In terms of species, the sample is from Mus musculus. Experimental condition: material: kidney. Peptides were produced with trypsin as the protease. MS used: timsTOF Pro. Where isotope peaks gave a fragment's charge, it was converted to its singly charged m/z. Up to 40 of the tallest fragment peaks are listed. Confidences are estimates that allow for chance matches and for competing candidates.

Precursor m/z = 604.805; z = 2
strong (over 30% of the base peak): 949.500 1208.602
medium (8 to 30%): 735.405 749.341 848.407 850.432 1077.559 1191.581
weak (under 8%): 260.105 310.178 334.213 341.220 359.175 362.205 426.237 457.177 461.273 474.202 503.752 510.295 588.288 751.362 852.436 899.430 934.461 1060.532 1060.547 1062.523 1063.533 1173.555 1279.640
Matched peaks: y2 at 310.178; y3 at 510.295; y5 at 735.405; y6 at 850.432; y7 at 949.500; y8 at 1077.559; b2 at 260.105; b3 at 359.175; b4 at 474.202; b7 at 899.430; y8-NH3 at 1060.532; b4-NH3 at 457.177; prec at 1208.602; internal PQK[Lactyl] at 426.237
Match: MQVDPQK[Lactyl]YK, probability 0.90
Molecular formula: C53H85N13O17S
Calculated mass: 1207.5907 Da
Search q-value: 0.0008
Taxon: Mus musculus
Neutral mass: 1207.595 Da